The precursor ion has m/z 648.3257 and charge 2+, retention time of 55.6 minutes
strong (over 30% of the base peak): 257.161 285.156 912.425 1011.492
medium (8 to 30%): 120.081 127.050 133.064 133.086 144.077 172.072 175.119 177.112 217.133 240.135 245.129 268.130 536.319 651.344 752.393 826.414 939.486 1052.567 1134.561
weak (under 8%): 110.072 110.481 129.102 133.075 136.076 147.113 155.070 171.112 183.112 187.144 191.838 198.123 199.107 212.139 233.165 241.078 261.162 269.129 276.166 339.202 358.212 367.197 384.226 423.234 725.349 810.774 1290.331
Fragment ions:
y1	175.119
y2	276.166
y3	423.234
y4	536.319
y5	651.344
y6	752.393
y7	912.425
y8	1011.492
b1	172.072
b2	285.156
b3	384.226
b2-NH3	268.130
b3-NH3	367.197
a1	144.077
a2	257.161
int(LF-CO)	233.165
int(LF)	261.162
immonium F	120.081
Top hit: (+57.02)-NLVC(+57.02)TDLFTR
P(correct): 80%

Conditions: Biological source: Homo sapiens. The protease here was trypsin. MS2 spectra: HCD, acquired on Q Exactive.